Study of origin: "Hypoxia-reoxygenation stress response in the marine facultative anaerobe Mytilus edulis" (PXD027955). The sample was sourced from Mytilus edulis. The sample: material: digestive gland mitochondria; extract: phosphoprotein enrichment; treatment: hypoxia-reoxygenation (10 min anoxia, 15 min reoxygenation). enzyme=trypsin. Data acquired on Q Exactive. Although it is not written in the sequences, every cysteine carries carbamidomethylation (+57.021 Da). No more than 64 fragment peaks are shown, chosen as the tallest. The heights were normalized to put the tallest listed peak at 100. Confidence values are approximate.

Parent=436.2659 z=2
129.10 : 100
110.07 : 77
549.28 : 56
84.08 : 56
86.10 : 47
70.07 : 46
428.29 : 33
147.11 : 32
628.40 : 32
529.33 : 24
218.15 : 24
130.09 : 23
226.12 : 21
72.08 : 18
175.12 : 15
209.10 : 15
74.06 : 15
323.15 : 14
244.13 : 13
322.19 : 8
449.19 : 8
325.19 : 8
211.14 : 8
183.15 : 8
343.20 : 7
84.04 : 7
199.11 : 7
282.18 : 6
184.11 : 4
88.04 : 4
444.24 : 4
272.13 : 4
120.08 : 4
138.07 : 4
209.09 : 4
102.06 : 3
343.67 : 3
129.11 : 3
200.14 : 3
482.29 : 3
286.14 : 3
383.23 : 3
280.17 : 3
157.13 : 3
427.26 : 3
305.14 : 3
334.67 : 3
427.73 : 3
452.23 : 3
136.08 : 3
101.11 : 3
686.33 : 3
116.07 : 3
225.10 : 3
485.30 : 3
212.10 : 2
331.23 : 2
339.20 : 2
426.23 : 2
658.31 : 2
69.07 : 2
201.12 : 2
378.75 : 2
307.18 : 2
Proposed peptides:
1. DKVTPIAK (0.99)
Molecular formula: C39H70N10O12
Taxon: Mytilus edulis
Residues the ladder does not order: none
Ions assigned:
y1	147.11
y2	218.15
y3	331.23
y4	428.29
y5	529.33
y6	628.40
y7++	378.75
b2	244.13
b3	343.20
b4	444.24
y1-H2O	129.10
y1-NH3	130.09
y2-H2O	200.14
y2-NH3	201.12
b2-H2O	226.12
b3-H2O	325.19
b4-H2O	426.23
a1	88.04
prec-H2O++	427.26
PI-CO internal	183.15
TP internal	199.11
PI internal	211.14
PIA internal	282.18
TPIA internal	383.23
immonium P	70.07
immonium V	72.08
immonium T	74.06
immonium K-NH3	84.08
immonium L/I	86.10
immonium K	101.11